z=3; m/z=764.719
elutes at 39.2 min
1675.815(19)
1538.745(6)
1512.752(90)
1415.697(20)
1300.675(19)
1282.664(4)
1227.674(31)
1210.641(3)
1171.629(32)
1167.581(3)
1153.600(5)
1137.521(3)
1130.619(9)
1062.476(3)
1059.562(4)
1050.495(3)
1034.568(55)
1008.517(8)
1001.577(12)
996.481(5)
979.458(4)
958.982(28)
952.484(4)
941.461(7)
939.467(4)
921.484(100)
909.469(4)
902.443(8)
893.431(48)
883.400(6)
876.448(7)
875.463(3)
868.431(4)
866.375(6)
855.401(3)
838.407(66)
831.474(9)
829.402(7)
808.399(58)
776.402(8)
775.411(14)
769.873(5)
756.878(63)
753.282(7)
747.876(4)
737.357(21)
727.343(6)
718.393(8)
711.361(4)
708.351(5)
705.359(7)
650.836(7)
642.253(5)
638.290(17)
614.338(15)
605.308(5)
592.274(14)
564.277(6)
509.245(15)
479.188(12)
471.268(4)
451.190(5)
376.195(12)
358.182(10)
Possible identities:
#1 EFVLQYPDEHIIAVEGNYR (prob. 99%)
Mods: none; Formula: C105H154N26O32; Monoisotopic mass: 2291.1222 Da; Intensity explained: 74%; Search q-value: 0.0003; Neutral mass: 2291.135 Da; Stretches of unproven order: E1-F2, G16-R19
Assignments:
| m/z | ion |
|---|---|
| 479.19 | internal-PDEH |
| 509.25 | y4 |
| 592.27 | internal-PDEHI |
| 638.29 | y5 |
| 650.84 | y11^2 |
| 705.36 | internal-PDEHII |
| 708.35 | y12^2 |
| 737.36 | y6 |
| 747.88 | y13-H2O^2 |
| 756.88 | y13^2 |
| 808.40 | y7 |
| 829.40 | y14-H2O^2 |
| 838.41 | y14^2 |
| 893.43 | y15-H2O^2 |
| 902.44 | y15^2 |
| 921.48 | y8 |
| 958.98 | y16^2 |
| 1008.52 | y17^2 |
| 1034.57 | y9 |
| 1171.63 | y10 |
| 1282.66 | y11-H2O |
| 1300.68 | y11 |
| 1415.70 | y12 |
| 1512.75 | y13 |
| 1538.75 | b13-NH3 |
| 1675.82 | y14 |

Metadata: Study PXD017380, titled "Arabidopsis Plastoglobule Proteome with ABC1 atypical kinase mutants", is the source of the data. organism=Arabidopsis thaliana. Conditions of this sample: strain: Col-0; time: 2.5 weeks growth; medium: soil, 16 hour photoperiod. Proteins were proteolysed with trypsin. Instrument = Q Exactive.